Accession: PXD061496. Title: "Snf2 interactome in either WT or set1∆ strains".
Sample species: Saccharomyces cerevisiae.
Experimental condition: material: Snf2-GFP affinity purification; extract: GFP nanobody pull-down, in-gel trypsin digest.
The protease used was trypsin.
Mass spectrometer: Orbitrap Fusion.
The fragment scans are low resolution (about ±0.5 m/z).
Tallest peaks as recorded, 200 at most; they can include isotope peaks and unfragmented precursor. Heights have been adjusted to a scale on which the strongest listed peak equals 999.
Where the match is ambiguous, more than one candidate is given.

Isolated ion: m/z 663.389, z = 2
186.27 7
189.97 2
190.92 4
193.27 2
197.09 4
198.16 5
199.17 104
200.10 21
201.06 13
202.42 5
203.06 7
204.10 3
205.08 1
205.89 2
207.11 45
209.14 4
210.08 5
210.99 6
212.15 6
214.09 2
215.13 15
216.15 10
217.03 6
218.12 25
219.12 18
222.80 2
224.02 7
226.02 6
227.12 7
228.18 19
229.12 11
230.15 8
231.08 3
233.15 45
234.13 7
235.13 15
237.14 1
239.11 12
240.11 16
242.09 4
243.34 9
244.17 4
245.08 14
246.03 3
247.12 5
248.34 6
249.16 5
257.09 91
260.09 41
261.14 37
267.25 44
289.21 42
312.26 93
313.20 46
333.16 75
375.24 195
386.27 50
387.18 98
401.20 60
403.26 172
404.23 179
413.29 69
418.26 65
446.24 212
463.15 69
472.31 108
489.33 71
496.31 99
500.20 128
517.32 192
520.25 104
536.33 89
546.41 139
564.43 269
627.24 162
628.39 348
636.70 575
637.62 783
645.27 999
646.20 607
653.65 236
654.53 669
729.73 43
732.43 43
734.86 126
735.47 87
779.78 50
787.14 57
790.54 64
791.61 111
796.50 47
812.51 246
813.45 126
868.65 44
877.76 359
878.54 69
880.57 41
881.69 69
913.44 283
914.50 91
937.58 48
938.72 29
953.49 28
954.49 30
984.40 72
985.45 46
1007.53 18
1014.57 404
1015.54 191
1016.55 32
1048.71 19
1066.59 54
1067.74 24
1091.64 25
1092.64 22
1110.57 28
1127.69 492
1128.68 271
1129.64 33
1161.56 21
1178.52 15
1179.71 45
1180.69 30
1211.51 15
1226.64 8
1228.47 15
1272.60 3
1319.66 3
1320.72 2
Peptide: VVLTTFEYIIK (prob. 99%)
Molecular formula: C65H104N12O17; Calculated mass: 1324.7642 Da; Organism: Saccharomyces cerevisiae; Precursor neutral mass: 1324.763 Da; Termini: one end was not made by the enzyme; Order not shown by the fragments: F6-E7
Matched peaks: b2 = 199.17; y2 = 260.09; b3 = 312.26; b4 = 413.29; b5-H2O = 496.31; y4 = 536.33; y9++ = 564.43; precursor-H2O++ = 654.53; b7 = 790.54; y6 = 812.51; y6 iso1 = 813.45; y7 = 913.44; y7 iso1 = 914.50; b8 = 953.49; y8 = 1014.57; y8 iso1 = 1015.54; b9 = 1066.59; b9 iso1 = 1067.74; y9-NH3 = 1110.57; y9 = 1127.69; y9 iso1 = 1128.68; b10-H2O = 1161.56; b10 = 1179.71; b10 iso1 = 1180.69